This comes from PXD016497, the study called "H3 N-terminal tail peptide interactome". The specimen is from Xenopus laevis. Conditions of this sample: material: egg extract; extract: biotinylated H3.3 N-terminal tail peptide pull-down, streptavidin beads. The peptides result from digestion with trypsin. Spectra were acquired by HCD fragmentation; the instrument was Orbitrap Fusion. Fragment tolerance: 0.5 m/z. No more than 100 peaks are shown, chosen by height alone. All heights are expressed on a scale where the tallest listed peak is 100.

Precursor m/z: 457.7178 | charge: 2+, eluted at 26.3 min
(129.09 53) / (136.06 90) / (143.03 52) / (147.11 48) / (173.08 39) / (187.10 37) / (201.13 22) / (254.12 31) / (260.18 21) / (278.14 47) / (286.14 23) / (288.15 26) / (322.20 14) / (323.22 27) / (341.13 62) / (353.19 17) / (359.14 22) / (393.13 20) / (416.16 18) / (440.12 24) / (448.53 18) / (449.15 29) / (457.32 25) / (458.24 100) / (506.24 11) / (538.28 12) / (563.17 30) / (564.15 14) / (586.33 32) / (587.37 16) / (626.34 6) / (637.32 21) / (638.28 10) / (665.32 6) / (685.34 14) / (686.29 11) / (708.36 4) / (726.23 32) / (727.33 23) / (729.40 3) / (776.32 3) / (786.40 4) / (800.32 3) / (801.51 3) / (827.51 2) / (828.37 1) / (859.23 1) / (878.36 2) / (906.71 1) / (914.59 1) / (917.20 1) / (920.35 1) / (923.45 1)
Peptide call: STYGLDMK, probability 99%
Chemical formula: C39H63N9O14S | Precursor error: -0.5 ppm | Neutral mass: 913.421 Da | Stretches of unproven order: none
What each peak is:
  129.09 y1-H2O
  136.06 Imm-Y
  147.11 y1
  254.12 y4^2+
  260.18 y2-H2O
  278.14 y2
  393.13 y3
  449.15 precursor-H2O^2+
  506.24 y4
  563.17 y5
  564.15 y5 isotope
  637.32 b6
  638.28 b6 isotope
  708.36 y6-H2O
  726.23 y6
  827.51 y7
  828.37 y7 isotope